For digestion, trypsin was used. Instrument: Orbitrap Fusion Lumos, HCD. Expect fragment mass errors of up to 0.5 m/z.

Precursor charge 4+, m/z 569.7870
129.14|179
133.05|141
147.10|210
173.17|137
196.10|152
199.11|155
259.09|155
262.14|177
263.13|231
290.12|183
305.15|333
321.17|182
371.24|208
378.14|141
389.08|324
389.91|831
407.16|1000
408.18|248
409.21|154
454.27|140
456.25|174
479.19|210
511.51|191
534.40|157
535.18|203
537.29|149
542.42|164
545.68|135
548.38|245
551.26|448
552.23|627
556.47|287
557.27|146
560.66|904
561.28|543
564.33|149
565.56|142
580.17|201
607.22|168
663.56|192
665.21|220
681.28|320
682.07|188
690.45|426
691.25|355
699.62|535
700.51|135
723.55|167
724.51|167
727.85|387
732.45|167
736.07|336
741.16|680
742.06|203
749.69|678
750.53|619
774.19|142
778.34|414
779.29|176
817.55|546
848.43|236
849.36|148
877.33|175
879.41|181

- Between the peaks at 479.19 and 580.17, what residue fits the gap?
  They sit 100.98 apart, and that matches threonine (T) (residue mass 101.05).

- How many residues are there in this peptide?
  It contains 20 residues.

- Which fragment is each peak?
  389.91 y7++ | 749.69 b13++ | 817.55 y15++ | 699.62 b12++ | 778.34 y7 | 681.28 y6 | 479.19 y4 | 147.10 y1 | 580.17 y5 | 290.12 y2-NH3 | 879.41 y8 | 129.14 y1-H2O | 779.29 y7 isotope | 607.22 b10++ | 724.51 y13++ | 774.19 y14++ | 378.14 y3

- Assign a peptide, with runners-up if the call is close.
  QRETQSVDRLPSTPTTTAC(+57.02)K [99%]

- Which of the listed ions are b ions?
  b10, b12 and b13.